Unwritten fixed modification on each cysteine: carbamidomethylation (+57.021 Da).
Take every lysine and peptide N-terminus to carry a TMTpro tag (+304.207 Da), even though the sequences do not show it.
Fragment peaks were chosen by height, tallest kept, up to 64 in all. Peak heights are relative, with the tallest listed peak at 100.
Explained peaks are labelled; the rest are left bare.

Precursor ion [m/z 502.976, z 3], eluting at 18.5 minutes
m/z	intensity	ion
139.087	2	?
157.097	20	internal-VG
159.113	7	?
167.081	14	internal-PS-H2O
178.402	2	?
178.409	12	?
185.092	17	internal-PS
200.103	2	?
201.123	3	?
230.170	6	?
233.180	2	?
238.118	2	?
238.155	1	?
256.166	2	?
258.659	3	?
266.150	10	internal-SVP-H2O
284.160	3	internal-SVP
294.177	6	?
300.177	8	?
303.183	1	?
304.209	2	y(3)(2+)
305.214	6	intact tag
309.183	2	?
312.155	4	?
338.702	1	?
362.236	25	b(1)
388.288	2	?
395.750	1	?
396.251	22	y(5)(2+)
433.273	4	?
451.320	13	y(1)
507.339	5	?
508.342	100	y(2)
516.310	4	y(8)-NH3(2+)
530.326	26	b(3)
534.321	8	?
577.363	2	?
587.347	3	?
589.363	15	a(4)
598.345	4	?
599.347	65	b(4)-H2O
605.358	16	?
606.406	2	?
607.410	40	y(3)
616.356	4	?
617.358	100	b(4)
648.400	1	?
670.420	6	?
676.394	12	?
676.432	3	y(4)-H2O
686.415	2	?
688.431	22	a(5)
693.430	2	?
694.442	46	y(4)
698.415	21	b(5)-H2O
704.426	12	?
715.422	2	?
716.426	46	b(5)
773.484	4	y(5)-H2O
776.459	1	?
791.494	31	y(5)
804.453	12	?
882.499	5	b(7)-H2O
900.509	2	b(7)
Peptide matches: {"GPASVPSVGK": "confident"}
Mods: only the fixed ones
Molecular formula: C55[13C]14H117N13[15N]4O19
Theoretical neutral mass: 1505.9063 Da
Share of listed intensity explained: 80%
Backbone bonds with an ion: 8 of 9
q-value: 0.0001
From protein: Treacle protein (TCOF1, Q13428)
Organism: Homo sapiens
Residues the ladder does not order: P2-A3

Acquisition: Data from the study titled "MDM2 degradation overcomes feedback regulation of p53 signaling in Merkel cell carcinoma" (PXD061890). Taxonomy: Homo sapiens. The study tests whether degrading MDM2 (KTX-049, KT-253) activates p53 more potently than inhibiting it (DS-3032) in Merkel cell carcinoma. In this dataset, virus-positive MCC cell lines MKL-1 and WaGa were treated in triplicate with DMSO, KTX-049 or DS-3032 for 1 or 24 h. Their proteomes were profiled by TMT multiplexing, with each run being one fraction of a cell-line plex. The digest was prepared with trypsin. For these measurements the instrument was Orbitrap Fusion Lumos and fragmentation was done by HCD.